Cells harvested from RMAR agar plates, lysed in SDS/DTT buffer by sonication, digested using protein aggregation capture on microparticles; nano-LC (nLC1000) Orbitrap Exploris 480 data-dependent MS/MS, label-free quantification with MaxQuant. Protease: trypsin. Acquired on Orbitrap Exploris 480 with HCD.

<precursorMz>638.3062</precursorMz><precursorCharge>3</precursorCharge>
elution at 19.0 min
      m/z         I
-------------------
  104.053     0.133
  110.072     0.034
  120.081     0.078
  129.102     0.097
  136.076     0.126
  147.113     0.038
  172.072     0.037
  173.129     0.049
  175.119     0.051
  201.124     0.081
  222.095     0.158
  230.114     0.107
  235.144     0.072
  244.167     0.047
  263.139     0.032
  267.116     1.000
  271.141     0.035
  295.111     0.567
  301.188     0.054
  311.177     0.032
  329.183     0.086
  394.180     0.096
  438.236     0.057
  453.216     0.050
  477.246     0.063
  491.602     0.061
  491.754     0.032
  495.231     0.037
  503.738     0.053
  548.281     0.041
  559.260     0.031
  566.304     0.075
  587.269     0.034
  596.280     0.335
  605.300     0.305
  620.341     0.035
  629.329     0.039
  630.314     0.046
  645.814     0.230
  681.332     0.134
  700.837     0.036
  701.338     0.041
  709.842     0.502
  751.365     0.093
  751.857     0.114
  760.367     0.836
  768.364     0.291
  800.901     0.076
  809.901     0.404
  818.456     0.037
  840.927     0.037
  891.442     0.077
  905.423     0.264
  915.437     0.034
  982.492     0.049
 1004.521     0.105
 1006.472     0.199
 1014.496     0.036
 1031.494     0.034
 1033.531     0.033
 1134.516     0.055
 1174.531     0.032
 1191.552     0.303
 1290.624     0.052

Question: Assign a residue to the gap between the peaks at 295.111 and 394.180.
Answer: gap=99.069; residue=valine (V); residue mass=99.068

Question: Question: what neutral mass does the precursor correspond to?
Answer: 1911.897 Da, which is the difference m/z − 1.00728 multiplied by 3.

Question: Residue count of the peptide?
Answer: It contains 18 residues.

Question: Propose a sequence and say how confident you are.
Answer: MYVTGAVGQTHYGASTNR (very high, 99%)

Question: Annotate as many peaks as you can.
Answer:
* 104.05 = imm M
* 110.07 = imm H
* 136.08 = imm Y
* 173.13 = internal-VT-CO
* 175.12 = y1+
* 201.12 = internal-VT
* 230.11 = internal-QT
* 235.14 = internal-YV-CO
* 263.14 = internal-YV
* 267.12 = a2+
* 295.11 = b2+
* 329.18 = internal-VTGA
* 394.18 = b3+
* 453.22 = y8++
* 477.25 = y4+
* 495.23 = b4+
* 503.74 = y9++
* 548.28 = y5+
* 559.26 = y10-NH3++
* 587.27 = y11-H2O++
* 596.28 = y11++
* 605.30 = y6+
* 645.81 = y12++
* 681.33 = y13++
* 700.84 = y14-H2O++
* 701.34 = y14-H2O++ M+1
* 709.84 = y14++
* 751.37 = y15-H2O++
* 751.86 = y15-NH3++
* 760.37 = y15++
* 768.36 = y7+
* 800.90 = y16-H2O++
* 809.90 = y16++
* 891.44 = y17++
* 905.42 = y8+
* 1006.47 = y9+
* 1174.53 = y11-NH3+
* 1191.55 = y11+
* 1290.62 = y12+

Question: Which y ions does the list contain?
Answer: y1, y4, y5, y6, y7, y8, y9, y11, y12, y13, y14, y15, y16 and y17.